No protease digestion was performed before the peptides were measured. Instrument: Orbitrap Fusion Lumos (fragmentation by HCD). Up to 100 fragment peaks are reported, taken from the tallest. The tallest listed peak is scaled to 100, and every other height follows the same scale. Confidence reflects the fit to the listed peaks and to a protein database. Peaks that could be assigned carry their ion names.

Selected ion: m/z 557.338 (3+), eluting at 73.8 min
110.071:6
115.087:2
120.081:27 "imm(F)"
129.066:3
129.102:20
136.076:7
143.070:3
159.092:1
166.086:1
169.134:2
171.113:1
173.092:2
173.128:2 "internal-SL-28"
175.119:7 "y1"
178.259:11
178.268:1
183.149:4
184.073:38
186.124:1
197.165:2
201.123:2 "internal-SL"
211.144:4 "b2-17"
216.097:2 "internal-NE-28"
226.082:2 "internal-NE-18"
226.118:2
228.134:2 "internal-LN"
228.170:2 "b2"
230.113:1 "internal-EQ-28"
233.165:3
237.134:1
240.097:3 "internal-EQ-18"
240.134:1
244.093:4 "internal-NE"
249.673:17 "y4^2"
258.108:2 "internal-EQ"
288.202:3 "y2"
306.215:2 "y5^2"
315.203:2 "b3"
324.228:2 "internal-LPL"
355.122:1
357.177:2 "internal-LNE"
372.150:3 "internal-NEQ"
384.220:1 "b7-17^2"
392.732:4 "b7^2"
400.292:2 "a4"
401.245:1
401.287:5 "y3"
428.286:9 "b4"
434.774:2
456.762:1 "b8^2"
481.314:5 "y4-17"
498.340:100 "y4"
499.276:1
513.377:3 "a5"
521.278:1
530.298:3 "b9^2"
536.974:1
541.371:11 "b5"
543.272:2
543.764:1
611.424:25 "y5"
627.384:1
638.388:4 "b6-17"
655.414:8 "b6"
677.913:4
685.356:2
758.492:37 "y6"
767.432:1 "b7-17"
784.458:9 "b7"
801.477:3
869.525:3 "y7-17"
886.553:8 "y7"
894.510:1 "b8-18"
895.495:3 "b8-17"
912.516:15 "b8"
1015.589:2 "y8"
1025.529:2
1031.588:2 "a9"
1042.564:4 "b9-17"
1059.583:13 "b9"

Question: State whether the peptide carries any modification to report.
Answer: Negative.

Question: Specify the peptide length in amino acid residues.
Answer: It contains 14 residues.

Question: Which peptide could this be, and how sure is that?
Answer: KVSLLNEQFLPLIR
Est. probability: 0.99